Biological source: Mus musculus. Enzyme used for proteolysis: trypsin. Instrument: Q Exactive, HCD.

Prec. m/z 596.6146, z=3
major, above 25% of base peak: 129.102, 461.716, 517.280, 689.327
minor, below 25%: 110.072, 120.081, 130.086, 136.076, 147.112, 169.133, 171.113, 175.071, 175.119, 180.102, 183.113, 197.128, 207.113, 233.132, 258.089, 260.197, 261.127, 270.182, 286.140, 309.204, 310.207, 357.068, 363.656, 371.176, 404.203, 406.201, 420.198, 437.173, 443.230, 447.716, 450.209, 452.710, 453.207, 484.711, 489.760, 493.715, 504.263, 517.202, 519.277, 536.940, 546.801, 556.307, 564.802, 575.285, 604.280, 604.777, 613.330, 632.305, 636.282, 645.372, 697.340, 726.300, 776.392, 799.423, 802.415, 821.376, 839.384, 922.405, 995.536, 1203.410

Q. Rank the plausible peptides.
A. DSKHEELM[Oxidation]LGDPC[Carbamidomethyl]LK
How sure: confident

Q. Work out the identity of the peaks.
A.
110.072 H immonium
129.102 y1-18
130.086 y1-17
147.112 y1
171.113 internal LG
175.071 a2
233.132 internal LM[Oxidation]-28
258.089 internal PC[Carbamidomethyl]
260.197 y2
261.127 internal LM[Oxidation]
286.140 internal LGD
363.656 b6^2
371.176 internal PC[Carbamidomethyl]L
420.198 b7^2
450.209 b4-18
484.711 b8-18^2
493.715 b8^2
517.280 y4
575.285 precursor-64^3
632.305 y5
636.282 b11^2
689.327 y6
726.300 b6
802.415 y7
839.384 b7

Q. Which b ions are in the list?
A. b6, b7, b8 and b11.